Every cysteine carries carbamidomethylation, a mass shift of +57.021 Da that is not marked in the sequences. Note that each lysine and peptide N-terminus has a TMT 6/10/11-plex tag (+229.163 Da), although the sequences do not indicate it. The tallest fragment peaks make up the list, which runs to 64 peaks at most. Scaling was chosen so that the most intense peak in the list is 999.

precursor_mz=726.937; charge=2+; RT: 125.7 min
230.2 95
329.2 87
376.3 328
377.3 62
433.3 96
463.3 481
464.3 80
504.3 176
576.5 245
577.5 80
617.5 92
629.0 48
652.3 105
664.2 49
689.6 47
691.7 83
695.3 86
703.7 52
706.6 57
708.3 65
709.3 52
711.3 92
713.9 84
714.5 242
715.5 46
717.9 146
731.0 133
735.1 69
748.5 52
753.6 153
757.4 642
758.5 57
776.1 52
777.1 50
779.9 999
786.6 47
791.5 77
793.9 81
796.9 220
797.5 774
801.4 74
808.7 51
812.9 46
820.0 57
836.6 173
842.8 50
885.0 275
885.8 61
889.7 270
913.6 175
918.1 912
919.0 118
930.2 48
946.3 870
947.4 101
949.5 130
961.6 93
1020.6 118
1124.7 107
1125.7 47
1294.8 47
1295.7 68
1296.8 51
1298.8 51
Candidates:
* VYCALLAGK 0.90
Elemental formula: C61[13C]8H115N13[15N]2O16S
Intensity explained: 16%
Bond coverage: 7 of 8
Species: Homo sapiens
Observed mass: 1451.859 Da
Ion assignments:
376.3	y1 +K
433.3	y2 +G
504.3	y3 +A
617.5	y4 +L
801.4	y6 +AL
961.6	y7 +C
1124.7	y8 +Y
329.2	b1 +V
652.3	b3 +YC
949.5	b6 +ALL
1020.6	b7 +A
717.9	precursor-H2O^2
377.3	y1 13C
1125.7	y8 13C

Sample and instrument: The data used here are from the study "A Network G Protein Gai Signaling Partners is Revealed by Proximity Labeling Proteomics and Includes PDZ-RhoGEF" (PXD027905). The sample analysed here came from Homo sapiens. The protein sample was treated with trypsin for digestion. Instrument: Orbitrap Fusion (fragmentation by CID). Fragments were measured at unit resolution, so match them within 0.5 m/z.